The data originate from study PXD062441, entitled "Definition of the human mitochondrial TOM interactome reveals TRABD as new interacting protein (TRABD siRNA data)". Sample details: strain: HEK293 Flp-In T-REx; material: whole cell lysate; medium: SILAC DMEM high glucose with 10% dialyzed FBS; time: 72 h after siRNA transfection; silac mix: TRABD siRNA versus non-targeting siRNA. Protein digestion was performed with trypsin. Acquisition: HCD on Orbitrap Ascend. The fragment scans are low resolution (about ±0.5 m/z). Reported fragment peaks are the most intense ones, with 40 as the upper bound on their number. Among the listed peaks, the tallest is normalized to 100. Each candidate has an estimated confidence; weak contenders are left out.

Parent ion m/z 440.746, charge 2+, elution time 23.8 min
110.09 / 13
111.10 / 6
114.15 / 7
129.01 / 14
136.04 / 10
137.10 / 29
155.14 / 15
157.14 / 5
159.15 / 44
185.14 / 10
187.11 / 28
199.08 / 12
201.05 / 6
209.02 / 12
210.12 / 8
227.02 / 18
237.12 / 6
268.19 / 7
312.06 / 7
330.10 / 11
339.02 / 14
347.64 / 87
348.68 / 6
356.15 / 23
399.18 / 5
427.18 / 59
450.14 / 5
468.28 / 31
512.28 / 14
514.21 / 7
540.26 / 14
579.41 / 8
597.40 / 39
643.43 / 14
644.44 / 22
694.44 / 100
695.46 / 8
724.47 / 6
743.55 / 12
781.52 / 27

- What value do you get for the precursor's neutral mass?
  Using (m/z − 1.00728) × 2, the mass is 879.477 Da.

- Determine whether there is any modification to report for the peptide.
  Yes. On the peptide: a heavy SILAC label on K8.

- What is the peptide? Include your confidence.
  VSPEEAIK(+8)
Certainty: 99%

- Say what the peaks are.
  137.10 is y1-H2O; 155.14 is y1; 159.15 is a2; 187.11 is b2; 268.19 is y2; 347.64 is y6(2+); 468.28 is y4; 514.21 is a5; 579.41 is y5-H2O; 597.40 is y5; 694.44 is y6; 695.46 is y6 isotope; 781.52 is y7

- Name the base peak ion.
  m/z 694.44 is identified as y6, representing the last 6 residues (PEEAIK), charge 1+.